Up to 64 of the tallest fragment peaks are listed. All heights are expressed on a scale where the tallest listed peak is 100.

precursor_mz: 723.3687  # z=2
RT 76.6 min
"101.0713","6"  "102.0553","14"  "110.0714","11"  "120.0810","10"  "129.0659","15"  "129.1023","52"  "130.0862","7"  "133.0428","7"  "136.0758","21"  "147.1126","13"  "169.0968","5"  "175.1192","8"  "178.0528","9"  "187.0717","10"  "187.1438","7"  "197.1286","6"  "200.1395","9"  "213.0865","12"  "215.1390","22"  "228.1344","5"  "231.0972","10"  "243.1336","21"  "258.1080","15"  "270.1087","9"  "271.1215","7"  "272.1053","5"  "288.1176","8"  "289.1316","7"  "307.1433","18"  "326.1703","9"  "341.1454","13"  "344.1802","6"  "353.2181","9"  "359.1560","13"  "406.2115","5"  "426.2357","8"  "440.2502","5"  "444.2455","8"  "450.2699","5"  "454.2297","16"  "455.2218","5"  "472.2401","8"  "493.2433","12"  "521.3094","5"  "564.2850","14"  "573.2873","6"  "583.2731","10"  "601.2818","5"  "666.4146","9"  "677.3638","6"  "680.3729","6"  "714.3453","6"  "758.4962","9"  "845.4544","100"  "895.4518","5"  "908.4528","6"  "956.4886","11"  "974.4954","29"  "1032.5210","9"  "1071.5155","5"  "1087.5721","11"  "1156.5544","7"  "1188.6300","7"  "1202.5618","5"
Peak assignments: 845.4544 -> y8; 129.1023 -> y1-H2O; 974.4954 -> y9; 215.1390 -> internal-TL; 243.1336 -> internal-LE; 307.1433 -> y2; 454.2297 -> b5-H2O; 129.0659 -> b2; 258.1080 -> b3; 102.0553 -> E immonium; 564.2850 -> y5; 341.1454 -> b4-H2O; 359.1560 -> b4; 147.1126 -> y1; 213.0865 -> internal-ET-H2O; 493.2433 -> y4; 1087.5721 -> y10; 956.4886 -> y9-H2O; 187.0717 -> internal-GE; 231.0972 -> internal-ET; 583.2731 -> b6-H2O; 353.2181 -> internal-PALA; 270.1087 -> internal-GET-H2O; 326.1703 -> internal-ETL-H2O; 444.2455 -> a5; 288.1176 -> internal-GET; 472.2401 -> b5; 289.1316 -> y2-H2O; 187.1438 -> internal-TL-CO; 130.0862 -> y1-NH3; 1188.6300 -> y11; 133.0428 -> C(cam) immonium; 197.1286 -> internal-TL-H2O; 101.0713 -> a2; 344.1802 -> internal-ETL; 677.3638 -> y6; 573.2873 -> a6; 440.2502 -> internal-PALAS; 406.2115 -> y3; 601.2818 -> b6; 169.0968 -> internal-PA
Peptide matches:
1) AGETLEPALASVC(+57.02)K (99%)
Elemental formula: C61H104N16O22S
Calculated monoisotopic mass: 1444.7232 Da
Intensity explained: 76%
Stretches of unproven order: A1-G2, P7-A8

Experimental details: Sample organism: Nematostella vectensis. Cleavage enzyme: trypsin. Instrument: Q Exactive (fragmentation by HCD).